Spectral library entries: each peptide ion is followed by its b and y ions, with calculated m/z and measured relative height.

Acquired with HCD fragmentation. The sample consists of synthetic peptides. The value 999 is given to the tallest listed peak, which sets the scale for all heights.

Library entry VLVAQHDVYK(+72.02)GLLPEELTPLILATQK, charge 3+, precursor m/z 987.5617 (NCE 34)
147.113	134	y1
213.160	286	b2
275.171	52	y2
376.219	161	y3
447.256	256	y4
560.340	332	y5
613.332	94	b10^2
641.843	213	b11^2
648.383	127	b6
673.424	105	y6
726.919	105	y13^2
763.410	552	b7
862.478	553	b8
883.561	999	y8
984.609	351	y9
1025.542	378	b9
1097.693	246	y10
1225.658	321	b10
1282.679	737	b11
1355.778	63	y12
1395.763	593	b12
1452.831	757	y13
1508.847	309	b13

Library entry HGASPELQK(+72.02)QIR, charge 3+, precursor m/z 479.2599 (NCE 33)
175.119	407	y1
195.088	143	b2
225.608	70	b5^2
266.125	136	b3
288.203	193	y2
290.130	30	b6^2
308.692	39	y4^2
353.157	760	b4
372.722	16	y5^2
416.262	400	y3
429.264	11	y6^2
450.210	30	b5
510.759	24	b9^2
542.311	48	y8^2
579.252	999	b6
616.378	853	y4
621.346	25	y10^2
692.336	146	b7
744.436	765	y5
820.395	103	b8
857.520	253	y6
986.563	21	y7
1020.511	11	b9
1148.569	11	b10

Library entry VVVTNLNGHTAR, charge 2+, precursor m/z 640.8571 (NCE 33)
175.119	77	y1
199.144	775	b2
298.213	91	b3
441.731	111	y8^2
484.263	70	y4
492.254	199	y9^2
541.284	99	y5
541.789	76	y10^2
655.327	477	y6
768.411	305	y7
882.454	499	y8
983.502	999	y9
1082.570	737	y10

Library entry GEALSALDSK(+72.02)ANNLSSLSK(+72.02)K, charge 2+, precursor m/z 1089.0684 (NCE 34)
147.113	185	y1
187.071	511	b2
258.108	999	b3
347.229	315	y2
371.193	141	b4
434.261	787	y3
458.225	139	b5
529.262	123	b6
547.345	185	y4
634.377	240	y5
721.409	650	y6
834.493	300	y7
948.536	208	y8
1062.579	346	y9
1133.616	507	y10
1333.732	126	y11
1420.764	369	y12
1535.791	491	y13
1648.875	252	y14

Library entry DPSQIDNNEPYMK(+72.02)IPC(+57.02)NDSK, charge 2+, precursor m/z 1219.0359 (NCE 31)
147.113	214	y1
213.087	144	b2
234.145	145	y2
300.119	271	b3
428.178	660	b4
463.215	166	y4
541.262	999	b5
656.289	401	b6
720.298	159	y6
770.332	321	b7
859.391	206	b14^2
884.374	279	b8
907.917	40	b15^2
1013.417	124	b9
1604.690	63	b13

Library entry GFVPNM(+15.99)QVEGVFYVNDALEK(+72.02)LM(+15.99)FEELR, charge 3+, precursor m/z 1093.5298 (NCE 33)
175.119	999	y1
205.097	189	b2
288.203	586	y2
304.166	174	b3
417.246	358	y3
546.288	164	y4
693.357	462	y5
840.392	492	y6
953.476	451	y7
1018.466	203	b9
1075.488	146	b10
1153.592	464	y8
1282.635	429	y9
1395.719	213	y10

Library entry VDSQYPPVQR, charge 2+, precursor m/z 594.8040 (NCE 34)
175.119	87	y1
215.103	157	b2
298.679	79	y5^2
302.135	22	b3
303.178	31	y2
402.246	5	y3
430.193	40	b4
499.299	113	y4
593.257	25	b5
596.352	999	y5
759.415	312	y6
886.430	5	b8
887.473	39	y7
974.505	93	y8
1014.489	3	b9
1089.532	54	y9

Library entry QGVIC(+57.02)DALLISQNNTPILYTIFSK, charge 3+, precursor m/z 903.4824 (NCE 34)
147.113	283	y1
186.087	212	b2
234.145	311	y2
285.156	654	b3
381.213	678	y3
494.297	327	y4
595.345	300	y5
744.334	258	b7
758.408	433	y6
857.419	396	b8
871.492	493	y7
970.503	316	b9
1081.629	999	y9

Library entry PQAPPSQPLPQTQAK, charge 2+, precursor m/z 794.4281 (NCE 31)
147.113	43	y1
218.150	51	y2
226.119	791	b2
297.156	576	b3
346.208	53	y3
394.208	36	b4
447.256	36	y4
646.354	999	y12^2
672.367	385	y6
681.872	11	y13^2
706.352	120	b7
803.405	13	b8
882.504	465	y8
916.489	19	b9
1010.563	11	y9
1097.595	94	y10
1141.600	27	b11
1194.648	184	y11
1291.700	401	y12
1362.738	79	y13

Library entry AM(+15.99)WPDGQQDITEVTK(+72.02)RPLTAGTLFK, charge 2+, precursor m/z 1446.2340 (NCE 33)
147.113	401	y1
219.080	999	b2
294.181	995	y2
565.334	607	y5
947.556	999	y9
1138.118	661	y20^2

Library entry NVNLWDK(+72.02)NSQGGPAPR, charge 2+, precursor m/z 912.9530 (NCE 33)
175.119	999	y1
214.119	222	b2
272.172	76	y2
328.162	129	b3
440.262	27	y4
441.246	37	b4
542.281	170	y10^2
554.305	36	y6
769.395	33	y8
883.438	140	y9
1083.554	92	y10
1198.581	137	y11
1384.660	86	y12
1385.644	312	b12

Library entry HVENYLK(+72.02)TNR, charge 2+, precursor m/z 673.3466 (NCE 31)
175.119	284	y1
237.135	963	b2
289.162	20	y2
366.177	82	b3
390.210	67	y3
433.740	4	y6^2
478.745	1	b7^2
480.220	34	b4
590.326	92	y4
643.283	44	b5
703.410	111	y5
756.367	27	b6
866.473	59	y6
956.484	21	b7
980.516	281	y7
1057.531	9	b8
1109.559	999	y8
1208.627	319	y9